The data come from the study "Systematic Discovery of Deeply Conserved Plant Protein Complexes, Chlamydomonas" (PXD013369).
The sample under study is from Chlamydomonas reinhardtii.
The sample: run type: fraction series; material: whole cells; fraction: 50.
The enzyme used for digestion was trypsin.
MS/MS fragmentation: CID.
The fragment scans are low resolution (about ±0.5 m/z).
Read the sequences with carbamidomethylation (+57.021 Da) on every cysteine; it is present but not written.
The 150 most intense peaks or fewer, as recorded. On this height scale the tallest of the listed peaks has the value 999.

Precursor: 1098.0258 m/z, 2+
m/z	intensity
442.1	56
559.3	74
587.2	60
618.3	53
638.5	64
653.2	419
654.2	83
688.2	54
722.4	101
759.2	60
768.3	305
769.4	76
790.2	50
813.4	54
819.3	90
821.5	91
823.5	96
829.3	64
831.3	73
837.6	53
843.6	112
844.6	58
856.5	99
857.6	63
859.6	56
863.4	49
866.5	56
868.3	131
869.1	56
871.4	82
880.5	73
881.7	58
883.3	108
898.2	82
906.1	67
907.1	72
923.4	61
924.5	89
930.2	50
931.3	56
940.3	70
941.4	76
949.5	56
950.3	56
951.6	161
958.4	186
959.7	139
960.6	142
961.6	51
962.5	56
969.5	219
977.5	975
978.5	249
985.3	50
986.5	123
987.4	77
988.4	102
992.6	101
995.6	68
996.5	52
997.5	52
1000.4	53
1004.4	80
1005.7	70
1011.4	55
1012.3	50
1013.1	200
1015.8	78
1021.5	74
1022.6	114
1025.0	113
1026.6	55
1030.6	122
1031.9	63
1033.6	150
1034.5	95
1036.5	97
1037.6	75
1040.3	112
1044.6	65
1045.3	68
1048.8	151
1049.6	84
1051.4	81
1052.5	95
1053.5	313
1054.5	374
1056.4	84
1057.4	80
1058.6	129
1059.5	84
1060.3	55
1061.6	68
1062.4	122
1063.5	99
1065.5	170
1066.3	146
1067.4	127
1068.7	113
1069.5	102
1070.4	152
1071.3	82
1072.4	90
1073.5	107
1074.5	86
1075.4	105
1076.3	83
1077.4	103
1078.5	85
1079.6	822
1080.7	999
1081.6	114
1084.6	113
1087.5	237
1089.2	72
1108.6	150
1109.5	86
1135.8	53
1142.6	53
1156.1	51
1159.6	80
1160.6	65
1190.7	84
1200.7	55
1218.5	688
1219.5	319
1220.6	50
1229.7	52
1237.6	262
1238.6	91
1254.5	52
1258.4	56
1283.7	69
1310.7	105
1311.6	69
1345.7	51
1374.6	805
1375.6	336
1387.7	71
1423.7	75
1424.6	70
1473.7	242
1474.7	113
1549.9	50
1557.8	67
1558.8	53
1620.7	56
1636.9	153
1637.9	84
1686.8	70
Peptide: AVSSDVYVHEMPGGQYTNLK (almost certain)
Modified residues: none | Mass error: +0.3 ppm | Matched intensity: 34% | Cleavages seen: 11 of 19 | Organism: Chlamydomonas reinhardtii
Ions assigned:
442.1	b5-H2O
559.3	b6
638.5	y5
722.4	b7
821.5	b8
823.5	y7
863.4	y8-NH3
880.5	y8
958.4	b9
969.5	y17^2+
977.5	y9
978.5	y9 M+1
1013.1	y18^2+
1053.5	y19-H2O^2+
1087.5	b10
1108.6	y10
1109.5	y10 M+1
1218.5	b11
1219.5	b11 M+1
1237.6	y11
1238.6	y11 M+1
1374.6	y12
1375.6	y12 M+1
1473.7	y13
1474.7	y13 M+1
1557.8	b15
1558.8	b15 M+1
1636.9	y14
1637.9	y14 M+1